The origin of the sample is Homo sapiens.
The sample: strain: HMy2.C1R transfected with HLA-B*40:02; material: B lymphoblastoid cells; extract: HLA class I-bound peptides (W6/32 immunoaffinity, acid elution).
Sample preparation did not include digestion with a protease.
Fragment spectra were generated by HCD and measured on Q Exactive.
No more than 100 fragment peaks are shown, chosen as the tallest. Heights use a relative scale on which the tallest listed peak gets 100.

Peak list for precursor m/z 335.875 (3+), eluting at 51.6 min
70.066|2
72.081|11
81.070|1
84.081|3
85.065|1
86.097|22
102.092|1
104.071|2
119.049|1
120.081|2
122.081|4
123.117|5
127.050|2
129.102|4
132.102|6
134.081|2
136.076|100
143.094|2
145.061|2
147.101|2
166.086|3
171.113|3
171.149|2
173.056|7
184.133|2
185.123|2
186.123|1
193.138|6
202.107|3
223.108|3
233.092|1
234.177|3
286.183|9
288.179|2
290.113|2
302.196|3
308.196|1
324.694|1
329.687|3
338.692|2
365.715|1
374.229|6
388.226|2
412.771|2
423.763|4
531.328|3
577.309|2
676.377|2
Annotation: V immonium = 72.081 | K-NH3 immonium = 84.081 | L/I immonium = 86.097 | y1 = 132.102 | Y immonium = 136.076 | b5-H2O++ = 329.687 | b5++ = 338.692 | b6++ = 388.226 | b4 = 577.309 | b5 = 676.377
Peptide: REYKVVVL (90%)
Modifications: none
Monoisotopic mass: 1004.6019 Da
Cleavages seen: 4 of 7
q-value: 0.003
Observed mass: 1004.603 Da